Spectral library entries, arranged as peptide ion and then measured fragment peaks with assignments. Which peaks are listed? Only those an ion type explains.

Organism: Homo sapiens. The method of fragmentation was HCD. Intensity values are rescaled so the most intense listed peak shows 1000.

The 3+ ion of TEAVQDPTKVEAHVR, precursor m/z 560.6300
mz:110.072 ab:63 "imm(H)"
mz:175.120 ab:275 "y1"
mz:203.104 ab:656 "a2"
mz:231.099 ab:549 "b2"
mz:302.137 ab:232 "b3"
mz:327.205 ab:66 "internal PTK"
mz:482.287 ab:167 "y4"
mz:518.802 ab:363 "y9^2"
mz:576.317 ab:146 "y10^2"
mz:611.328 ab:159 "y5"
mz:631.339 ab:136 "y11-18^2"
mz:631.836 ab:216 "y11-17^2"
mz:640.346 ab:205 "y11^2"
mz:689.878 ab:227 "y12^2"
mz:710.396 ab:201 "y6"
mz:725.398 ab:1000 "y13^2"
mz:789.923 ab:116 "y14^2"
mz:838.492 ab:72 "y7"
mz:1036.596 ab:265 "y9"
mz:1151.629 ab:89 "y10"
Reliability: 0.99

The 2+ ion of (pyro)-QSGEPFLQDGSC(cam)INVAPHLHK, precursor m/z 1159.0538
mz:110.071 ab:182 "imm(H)"
mz:120.081 ab:104 "imm(F)"
mz:129.102 ab:90 "y1-18"
mz:147.112 ab:78 "y1"
mz:187.071 ab:145 "internal GE"
mz:217.133 ab:1000 "internal PF-28"
mz:235.119 ab:119 "internal PH"
mz:245.128 ab:282 "internal PF"
mz:251.150 ab:101 "internal HL"
mz:266.161 ab:127 "y2-18"
mz:284.124 ab:222 "internal GEP"
mz:284.171 ab:220 "y2"
mz:358.212 ab:165 "internal PFL"
mz:385.135 ab:232 "b4"
mz:397.254 ab:115 "y3"
mz:482.187 ab:205 "b5"
mz:485.264 ab:42 "internal PHLH"
mz:486.270 ab:165 "internal PFLQ"
mz:534.313 ab:42 "y4"
mz:629.255 ab:457 "b6"
mz:631.367 ab:733 "y5"
mz:702.405 ab:365 "y6"
mz:742.344 ab:153 "b7"
mz:801.471 ab:85 "y7"
mz:844.921 ab:76 "y15^2"
mz:915.515 ab:250 "y8"
mz:966.988 ab:170 "y17^2"
mz:1028.590 ab:70 "y9"
mz:1188.630 ab:135 "y10"
mz:1332.686 ab:289 "y12"
mz:1447.714 ab:238 "y13"
mz:1575.752 ab:100 "y14"
Reliability: 0.99

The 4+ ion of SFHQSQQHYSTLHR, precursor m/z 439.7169
mz:110.073 ab:1000 "imm(H)"
mz:120.083 ab:145 "imm(F)"
mz:136.077 ab:297 "imm(Y)"
mz:156.594 ab:178 "y2^2"
mz:175.121 ab:470 "y1"
mz:207.115 ab:800 "a2"
mz:213.137 ab:68 "y3^2"
mz:266.127 ab:70 "internal HQ"
mz:285.138 ab:73 "internal FH"
mz:312.181 ab:715 "y2"
mz:354.158 ab:153 "b3-18"
mz:372.172 ab:179 "b3"
mz:381.191 ab:280 "y12^4"
mz:381.442 ab:421 "y12^4 iso1"
mz:388.710 ab:145 "y6^2"
mz:425.266 ab:205 "y3"
mz:457.239 ab:202 "y7^2"
mz:490.726 ab:150 "b8^2"
mz:500.231 ab:79 "b4"
mz:507.921 ab:307 "y12^3"
mz:526.314 ab:246 "y4"
mz:572.254 ab:62 "b9^2"
mz:572.759 ab:68 "b9^2 iso1"
mz:613.350 ab:540 "y5"
mz:628.820 ab:56 "y10^2"
mz:684.331 ab:55 "y11-17^2"
mz:776.414 ab:376 "y6"
Reliability: 0.99